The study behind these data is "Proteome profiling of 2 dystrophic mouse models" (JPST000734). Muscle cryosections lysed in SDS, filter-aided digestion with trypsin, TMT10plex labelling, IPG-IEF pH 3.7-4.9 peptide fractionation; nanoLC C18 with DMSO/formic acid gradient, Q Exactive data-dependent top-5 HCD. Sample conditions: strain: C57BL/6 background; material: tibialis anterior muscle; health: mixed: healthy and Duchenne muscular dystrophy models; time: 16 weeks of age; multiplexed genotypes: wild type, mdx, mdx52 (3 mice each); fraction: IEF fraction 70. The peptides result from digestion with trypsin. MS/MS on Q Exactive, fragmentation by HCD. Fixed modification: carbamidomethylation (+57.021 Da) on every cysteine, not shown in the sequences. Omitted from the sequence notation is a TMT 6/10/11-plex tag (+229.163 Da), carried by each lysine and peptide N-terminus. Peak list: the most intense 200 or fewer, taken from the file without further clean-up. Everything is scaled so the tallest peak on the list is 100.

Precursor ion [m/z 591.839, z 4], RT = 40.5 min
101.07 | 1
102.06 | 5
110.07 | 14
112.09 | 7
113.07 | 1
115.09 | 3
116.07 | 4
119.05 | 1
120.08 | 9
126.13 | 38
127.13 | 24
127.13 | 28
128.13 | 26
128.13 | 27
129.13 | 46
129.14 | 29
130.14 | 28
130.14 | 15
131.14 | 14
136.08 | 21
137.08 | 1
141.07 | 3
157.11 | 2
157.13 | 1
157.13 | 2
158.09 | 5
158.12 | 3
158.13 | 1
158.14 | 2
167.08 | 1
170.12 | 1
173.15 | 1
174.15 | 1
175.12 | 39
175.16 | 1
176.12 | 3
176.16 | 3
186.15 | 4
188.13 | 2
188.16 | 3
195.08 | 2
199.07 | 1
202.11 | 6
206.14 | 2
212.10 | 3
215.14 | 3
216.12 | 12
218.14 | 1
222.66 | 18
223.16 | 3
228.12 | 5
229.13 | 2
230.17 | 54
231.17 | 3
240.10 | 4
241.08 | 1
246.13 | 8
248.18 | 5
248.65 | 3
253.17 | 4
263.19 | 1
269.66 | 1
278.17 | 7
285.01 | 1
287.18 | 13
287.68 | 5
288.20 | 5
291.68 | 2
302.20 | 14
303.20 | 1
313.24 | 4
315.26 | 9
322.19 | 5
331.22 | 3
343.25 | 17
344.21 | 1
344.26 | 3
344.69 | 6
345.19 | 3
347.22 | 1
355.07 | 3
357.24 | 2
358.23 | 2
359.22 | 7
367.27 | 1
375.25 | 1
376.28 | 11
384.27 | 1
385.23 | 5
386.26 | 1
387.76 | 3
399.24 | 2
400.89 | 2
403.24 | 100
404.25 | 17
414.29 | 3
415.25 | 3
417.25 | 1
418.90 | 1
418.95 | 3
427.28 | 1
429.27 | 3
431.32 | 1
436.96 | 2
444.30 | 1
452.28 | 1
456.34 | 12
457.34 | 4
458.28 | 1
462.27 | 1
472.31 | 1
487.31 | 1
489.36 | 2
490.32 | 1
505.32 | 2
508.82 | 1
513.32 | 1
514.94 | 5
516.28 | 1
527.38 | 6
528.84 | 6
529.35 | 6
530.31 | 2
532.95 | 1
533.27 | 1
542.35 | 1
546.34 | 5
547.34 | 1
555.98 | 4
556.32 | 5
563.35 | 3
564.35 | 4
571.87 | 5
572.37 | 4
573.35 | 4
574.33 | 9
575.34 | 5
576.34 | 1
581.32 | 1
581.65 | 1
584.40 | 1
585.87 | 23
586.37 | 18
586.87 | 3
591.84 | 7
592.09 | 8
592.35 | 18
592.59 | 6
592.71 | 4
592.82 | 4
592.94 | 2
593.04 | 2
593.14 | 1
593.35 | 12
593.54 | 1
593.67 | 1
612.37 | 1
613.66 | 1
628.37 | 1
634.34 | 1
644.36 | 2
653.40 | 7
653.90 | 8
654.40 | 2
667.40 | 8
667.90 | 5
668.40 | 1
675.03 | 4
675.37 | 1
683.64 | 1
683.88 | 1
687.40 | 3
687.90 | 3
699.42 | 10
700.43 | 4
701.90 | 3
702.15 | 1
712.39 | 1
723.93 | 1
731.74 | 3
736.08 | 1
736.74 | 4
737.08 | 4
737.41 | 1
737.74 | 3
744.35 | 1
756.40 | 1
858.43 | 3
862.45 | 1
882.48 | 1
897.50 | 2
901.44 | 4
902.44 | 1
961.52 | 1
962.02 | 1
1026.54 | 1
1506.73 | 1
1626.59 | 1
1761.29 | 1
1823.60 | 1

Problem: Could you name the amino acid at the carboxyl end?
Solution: The residue is arginine (R).

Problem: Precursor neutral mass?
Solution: 2363.327 Da, which is the difference m/z − 1.00728 multiplied by 4.

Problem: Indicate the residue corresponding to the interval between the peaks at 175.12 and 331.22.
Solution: Gap of 156.10 observed, consistent with residue mass 156.10 for arginine (R).

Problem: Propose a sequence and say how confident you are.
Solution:
  ILAGDKNYITEDELRR (confidence 99%)

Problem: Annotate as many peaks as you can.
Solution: {"230.17": "intact tag", "129.13": "reporter", "175.12": "y1", "126.13": "reporter", "129.14": "reporter", "130.14": "reporter", "127.13": "reporter", "128.13": "reporter", "128.13": "reporter", "127.13": "reporter", "585.87": "b7^2", "136.08": "imm. Y", "222.66": "y3^2", "586.37": "b7^2 iso1", "343.25": "b1", "130.14": "reporter", "131.14": "reporter", "287.18": "y4^2", "456.34": "b2", "699.42": "b5", "315.26": "a1", "667.40": "b8^2", "592.09": "precursor^4 iso1", "278.17": "y4-H2O^2", "112.09": "imm. R-NH3", "591.84": "precursor^4", "528.84": "b6^2", "529.35": "b6^2 iso1", "527.38": "b3", "344.69": "y5^2", "556.32": "y4-NH3", "287.68": "y4^2 iso1", "667.90": "b8^2 iso1", "102.06": "imm. E", "158.09": "y1-NH3", "555.98": "y11^3", "700.43": "b5 iso1", "457.34": "b2 iso1", "573.35": "y4", "901.44": "y7-NH3", "223.16": "y3^2 iso1", "331.22": "y2", "231.17": "intact tag iso1", "345.19": "y5^2 iso1", "176.12": "y1 iso1", "344.26": "b1 iso1", "586.87": "b7^2 iso2", "399.24": "int(ELR)", "157.11": "y1-H2O", "530.31": "int(GDK)", "644.36": "int(GDKN)", "668.40": "b8^2 iso2", "444.30": "y3", "902.44": "y7-NH3 iso1", "584.40": "b4", "427.28": "y3-NH3", "137.08": "imm. Y iso1", "516.28": "y8^2"}